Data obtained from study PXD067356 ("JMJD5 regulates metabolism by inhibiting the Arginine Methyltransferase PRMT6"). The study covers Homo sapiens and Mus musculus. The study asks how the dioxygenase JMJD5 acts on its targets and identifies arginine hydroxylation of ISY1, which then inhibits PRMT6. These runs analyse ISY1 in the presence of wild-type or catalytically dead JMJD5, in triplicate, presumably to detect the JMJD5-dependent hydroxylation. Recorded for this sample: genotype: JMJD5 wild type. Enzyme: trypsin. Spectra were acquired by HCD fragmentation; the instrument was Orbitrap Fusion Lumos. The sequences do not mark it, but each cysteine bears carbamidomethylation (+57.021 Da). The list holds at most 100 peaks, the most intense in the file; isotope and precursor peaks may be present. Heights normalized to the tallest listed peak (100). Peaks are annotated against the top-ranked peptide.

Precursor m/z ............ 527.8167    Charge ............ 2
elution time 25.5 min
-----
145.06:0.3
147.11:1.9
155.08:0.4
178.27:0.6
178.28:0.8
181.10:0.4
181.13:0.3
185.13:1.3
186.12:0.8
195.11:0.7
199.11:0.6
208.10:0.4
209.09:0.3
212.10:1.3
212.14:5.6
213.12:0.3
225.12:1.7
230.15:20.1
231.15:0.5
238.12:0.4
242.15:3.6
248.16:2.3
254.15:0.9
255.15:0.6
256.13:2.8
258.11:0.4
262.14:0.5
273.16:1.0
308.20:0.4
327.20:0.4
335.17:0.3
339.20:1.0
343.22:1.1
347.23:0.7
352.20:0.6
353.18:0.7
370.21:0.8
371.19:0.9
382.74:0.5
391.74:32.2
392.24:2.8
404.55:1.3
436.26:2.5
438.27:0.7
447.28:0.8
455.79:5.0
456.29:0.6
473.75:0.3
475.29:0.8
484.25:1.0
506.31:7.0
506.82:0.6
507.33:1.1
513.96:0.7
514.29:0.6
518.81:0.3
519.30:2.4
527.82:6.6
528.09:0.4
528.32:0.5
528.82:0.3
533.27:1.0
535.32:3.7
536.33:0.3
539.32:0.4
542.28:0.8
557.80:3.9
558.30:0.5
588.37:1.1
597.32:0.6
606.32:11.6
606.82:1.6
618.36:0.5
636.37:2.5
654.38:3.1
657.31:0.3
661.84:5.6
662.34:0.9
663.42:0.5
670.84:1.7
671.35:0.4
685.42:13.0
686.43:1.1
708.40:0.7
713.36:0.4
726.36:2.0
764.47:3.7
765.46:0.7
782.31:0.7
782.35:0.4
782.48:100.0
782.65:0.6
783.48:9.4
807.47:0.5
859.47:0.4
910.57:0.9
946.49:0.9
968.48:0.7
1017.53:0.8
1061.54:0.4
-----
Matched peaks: 147.11 (y1), 248.16 (y2), 347.23 (y3), 475.29 (y4), 588.37 (y5), 685.42 (y6), 343.22 (y6^2), 782.48 (y7), 391.74 (y7^2), 910.57 (y8), 455.79 (y8^2), 145.06 (b1), 273.16 (b2), 370.21 (b3), 708.40 (b6), 807.47 (b7), 230.15 (y2-H2O), 764.47 (y7-H2O), 382.74 (y7-H2O^2), 447.28 (y8-NH3^2), 255.15 (b2-H2O), 256.13 (b2-NH3), 352.20 (b3-H2O), 353.18 (b3-NH3), 518.81 (prec-H2O^2), 519.30 (prec-NH3^2), 527.82 (prec^2), 195.11 (internal PP), 242.15 (internal LQ), 308.20 (internal PPL), 339.20 (internal PLQ), 436.26 (internal PPLQ), 438.27 (internal PLQV), 535.32 (internal PPLQV), 539.32 (internal PLQVT), 636.37 (internal PPLQVT), 231.15 (y2-H2O isotope), 392.24 (y7^2 isotope), 456.29 (y8^2 isotope), 528.32 (prec^2 isotope), 528.82 (prec^2 2nd isotope), 536.33 (internal PPLQV isotope), 686.43 (y6 isotope), 783.48 (y7 isotope)
Matches:
* [Carbamyl]-TKPPLQVTK (prob. 0.90)
Modifications: carbamylation on the N-terminus; Chemical formula: C47H83N13O14; Calculated monoisotopic mass: 1053.6182 Da; Explained intensity: 76%; Backbone bonds with an ion: 8 of 8; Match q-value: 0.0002; Residues whose order the peaks leave open: none